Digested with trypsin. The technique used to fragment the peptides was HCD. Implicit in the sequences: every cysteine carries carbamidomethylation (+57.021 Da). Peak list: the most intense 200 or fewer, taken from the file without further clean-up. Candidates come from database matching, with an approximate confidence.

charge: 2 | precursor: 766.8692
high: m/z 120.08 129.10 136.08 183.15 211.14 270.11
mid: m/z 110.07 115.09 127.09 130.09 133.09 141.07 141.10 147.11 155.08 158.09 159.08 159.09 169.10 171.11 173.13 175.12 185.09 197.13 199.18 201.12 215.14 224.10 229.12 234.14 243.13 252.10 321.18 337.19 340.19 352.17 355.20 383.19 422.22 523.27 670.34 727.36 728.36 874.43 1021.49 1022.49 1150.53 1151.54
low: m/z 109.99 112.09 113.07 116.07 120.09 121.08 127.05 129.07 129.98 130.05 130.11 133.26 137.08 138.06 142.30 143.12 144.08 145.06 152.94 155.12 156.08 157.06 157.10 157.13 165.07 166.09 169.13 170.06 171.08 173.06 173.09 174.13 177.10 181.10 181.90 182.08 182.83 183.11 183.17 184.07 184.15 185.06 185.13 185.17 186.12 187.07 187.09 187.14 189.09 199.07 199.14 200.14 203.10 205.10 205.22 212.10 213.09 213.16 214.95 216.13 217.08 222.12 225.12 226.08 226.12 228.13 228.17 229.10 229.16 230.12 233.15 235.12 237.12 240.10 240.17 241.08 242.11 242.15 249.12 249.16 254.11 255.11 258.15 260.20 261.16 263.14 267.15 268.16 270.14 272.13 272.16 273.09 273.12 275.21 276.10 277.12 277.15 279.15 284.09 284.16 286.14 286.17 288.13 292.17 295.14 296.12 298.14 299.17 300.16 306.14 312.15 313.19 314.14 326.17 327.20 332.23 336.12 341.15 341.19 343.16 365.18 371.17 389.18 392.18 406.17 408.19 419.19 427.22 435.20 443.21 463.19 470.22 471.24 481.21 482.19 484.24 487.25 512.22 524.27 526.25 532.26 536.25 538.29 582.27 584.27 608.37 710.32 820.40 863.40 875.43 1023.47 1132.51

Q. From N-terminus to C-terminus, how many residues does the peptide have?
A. 14 residues long.

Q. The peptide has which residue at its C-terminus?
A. Residue: lysine (K).

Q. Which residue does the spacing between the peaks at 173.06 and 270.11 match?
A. Gap of 97.05 observed, consistent with residue mass 97.05 for proline (P).

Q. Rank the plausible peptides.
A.
1. N[Deamidated]GPLEFFGFTTSSK [confident, 98%]

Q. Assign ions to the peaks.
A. y1 (147.11), y2 (234.14), y3 (321.18), y4 (422.22), y5 (523.27), y6 (670.34), y7 (727.36), y8 (874.43), y9 (1021.49), y10 (1150.53), b2 (173.06), b3 (270.11), b4 (383.19), y1-H2O (129.10), y1-NH3 (130.09), y2-H2O (216.13), b3-H2O (252.10), b4-H2O (365.18), a2 (145.06), a3 (242.11), a4 (355.20), internal GPL (268.16), internal GFT-H2O (288.13), internal GFT (306.14), internal PLE (340.19), internal FFG (352.17), internal EFFG (481.21), internal PLEF (487.25), imm(F) (120.08), imm(F) 13C (121.08), y5 13C (524.27), y7 13C (728.36), y8 13C (875.43), y9 13C (1022.49), y10 13C (1151.54)